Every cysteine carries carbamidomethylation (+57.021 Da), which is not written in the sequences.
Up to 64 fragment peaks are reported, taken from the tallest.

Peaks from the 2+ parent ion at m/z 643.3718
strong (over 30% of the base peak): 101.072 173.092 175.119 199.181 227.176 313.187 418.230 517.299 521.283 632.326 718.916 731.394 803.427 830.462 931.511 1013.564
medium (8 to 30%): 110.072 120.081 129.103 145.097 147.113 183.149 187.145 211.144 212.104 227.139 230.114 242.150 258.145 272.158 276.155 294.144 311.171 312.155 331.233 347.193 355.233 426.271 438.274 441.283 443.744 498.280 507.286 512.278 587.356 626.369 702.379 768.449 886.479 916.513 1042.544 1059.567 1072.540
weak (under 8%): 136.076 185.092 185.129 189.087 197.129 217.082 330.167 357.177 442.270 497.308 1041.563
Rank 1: LLQTVVDVAAEK (prob. 99%)
Calculated mass: 1284.7289 Da | Precursor error: +0.1 ppm | Backbone bonds with an ion: 10 of 11 | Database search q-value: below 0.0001 | Observed mass: 1284.729 Da
Fragment annotation: 199.18 -> a2 | 731.39 -> y7 | 101.07 -> immonium Q | 931.51 -> y9 | 521.28 -> y10-H2O(2+) | 632.33 -> y6 | 517.30 -> y5 | 227.18 -> b2 | 830.46 -> y8 | 418.23 -> y4 | 1059.57 -> y10 | 1042.54 -> y10-NH3 | 347.19 -> y3 | 242.15 -> int LQ | 212.10 -> int QT-H2O | 147.11 -> y1 | 355.23 -> b3 | 129.10 -> y1-H2O | 230.11 -> int QT | 276.16 -> y2 | 438.27 -> b4-H2O | 258.15 -> y2-H2O | 357.18 -> int DVAA | 442.27 -> int LQTV | 1041.56 -> y10-H2O | 330.17 -> y3-NH3
Likely also present: TAVPLTDEVIAR, charge 2, m/z 642.86; its peaks: 173.09 -> b2 | 175.12 -> y1 | 587.36 -> y5 | 702.38 -> y6 | 803.43 -> y7 | 916.51 -> y8 | 1013.56 -> y9

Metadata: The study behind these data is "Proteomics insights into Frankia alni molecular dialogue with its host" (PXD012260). Sample organism: Frankia alni ACN14a. Peptides were generated by digestion with trypsin. Instrument of acquisition: Q Exactive.